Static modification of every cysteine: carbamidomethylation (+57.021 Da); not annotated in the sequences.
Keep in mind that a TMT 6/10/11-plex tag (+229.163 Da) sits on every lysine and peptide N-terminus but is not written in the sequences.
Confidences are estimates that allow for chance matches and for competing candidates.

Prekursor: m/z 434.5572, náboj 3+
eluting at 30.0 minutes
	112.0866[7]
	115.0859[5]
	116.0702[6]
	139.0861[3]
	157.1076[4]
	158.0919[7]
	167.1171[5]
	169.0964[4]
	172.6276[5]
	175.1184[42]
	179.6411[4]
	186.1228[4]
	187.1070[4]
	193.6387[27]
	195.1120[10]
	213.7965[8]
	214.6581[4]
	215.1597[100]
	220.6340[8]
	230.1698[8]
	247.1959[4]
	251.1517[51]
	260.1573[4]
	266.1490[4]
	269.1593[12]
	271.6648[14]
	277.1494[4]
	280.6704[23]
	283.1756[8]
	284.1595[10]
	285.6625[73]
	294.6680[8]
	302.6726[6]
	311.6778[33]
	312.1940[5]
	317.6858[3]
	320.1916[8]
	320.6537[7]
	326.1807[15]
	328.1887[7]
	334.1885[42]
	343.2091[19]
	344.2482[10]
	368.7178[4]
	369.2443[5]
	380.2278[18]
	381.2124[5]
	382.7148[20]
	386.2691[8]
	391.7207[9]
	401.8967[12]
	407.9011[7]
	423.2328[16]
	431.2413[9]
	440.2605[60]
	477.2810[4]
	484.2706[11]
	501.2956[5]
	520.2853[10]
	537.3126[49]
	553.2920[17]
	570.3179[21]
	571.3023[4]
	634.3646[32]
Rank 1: RDS[Phospho]PPPPAR
Match confidence: very high, 99%
Modifications: phosphorylation on S3
Molecular formula: C50[13C]4H90N16[15N]O18P
Monoisotopic mass: 1300.6492 Da
Mass error: +0.4 ppm
Bonds covered: 7 of 8
Protein match: Serine/threonine-protein kinase PAK 4 (PAK4, O96013)
Order not fixed by the main ion series: P7-A8
Ion assignments:
- b(3)-H3PO4++, 285.6625
- y(4), 440.2605
- b(2)++, 251.1517
- y(5), 537.3126
- y(1), 175.1184
- b(4)-H3PO4++, 334.1885
- y(6), 634.3646
- b(1)++, 193.6387
- b(3)-H3PO4, 570.3179
- b(5)-H3PO4++, 382.7148
- y(3), 343.2091
- y(4)-NH3, 423.2328
- y(3)-NH3, 326.1807
- y(5)++, 269.1593
- parent-H3PO4+++, 401.8967
- b(2)-NH3, 484.2706
- y(5)-NH3, 520.2853
- PP internal, 195.1120
- b(6)-H3PO4++, 431.2413
- y(4)++, 220.6340
- b(1), 386.2691
- intact tag, 230.1698
- y(1)-NH3, 158.0919
- R-NH3 immonium, 112.0866
- PP-CO internal, 167.1171
- b(2), 501.2956
- PA internal, 169.0964
- y(1)-H2O, 157.1076
- PPA internal, 266.1490
- y(6)++, 317.6858

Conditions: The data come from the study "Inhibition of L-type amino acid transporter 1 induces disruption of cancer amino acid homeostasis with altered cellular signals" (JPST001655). The specimen is from Homo sapiens. Sample details: material: biliary tract cancer cells; strain: KKU-100; time: 15 min; extract: Fe(III)-IMAC phosphopeptide enrichment. Proteins were digested with trypsin. Which instrument? Q Exactive.